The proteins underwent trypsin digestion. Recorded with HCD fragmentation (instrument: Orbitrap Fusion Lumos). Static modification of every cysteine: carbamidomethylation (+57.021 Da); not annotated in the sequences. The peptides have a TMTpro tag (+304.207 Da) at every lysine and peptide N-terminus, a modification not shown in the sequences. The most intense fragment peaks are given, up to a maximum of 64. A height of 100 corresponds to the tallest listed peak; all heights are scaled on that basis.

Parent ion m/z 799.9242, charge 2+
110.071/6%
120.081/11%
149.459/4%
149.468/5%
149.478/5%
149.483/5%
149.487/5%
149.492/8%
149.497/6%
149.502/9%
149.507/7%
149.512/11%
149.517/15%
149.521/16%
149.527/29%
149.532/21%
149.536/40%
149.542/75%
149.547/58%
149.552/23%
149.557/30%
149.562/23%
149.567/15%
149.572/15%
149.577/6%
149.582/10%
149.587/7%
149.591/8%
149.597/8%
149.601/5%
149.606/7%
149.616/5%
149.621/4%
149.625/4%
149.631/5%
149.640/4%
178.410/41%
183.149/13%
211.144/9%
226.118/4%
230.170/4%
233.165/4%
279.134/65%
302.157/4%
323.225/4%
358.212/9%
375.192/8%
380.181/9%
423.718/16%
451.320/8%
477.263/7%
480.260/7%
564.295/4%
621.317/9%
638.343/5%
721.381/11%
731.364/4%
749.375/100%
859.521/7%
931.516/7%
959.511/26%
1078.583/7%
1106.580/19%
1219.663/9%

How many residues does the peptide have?
The peptide has 12 residues.

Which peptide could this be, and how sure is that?
GDSGQPLFLTPY, probability 99%

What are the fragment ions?
* 120.081 = imm(F)
* 279.134 = y2+
* 358.212 = internal PLF
* 380.181 = y3+
* 477.263 = b2+
* 564.295 = b3+
* 621.317 = b4+
* 721.381 = a5+
* 731.364 = b5-H2O+
* 749.375 = b5+
* 931.516 = a7+
* 959.511 = b7+
* 1078.583 = a8+
* 1106.580 = b8+
* 1219.663 = b9+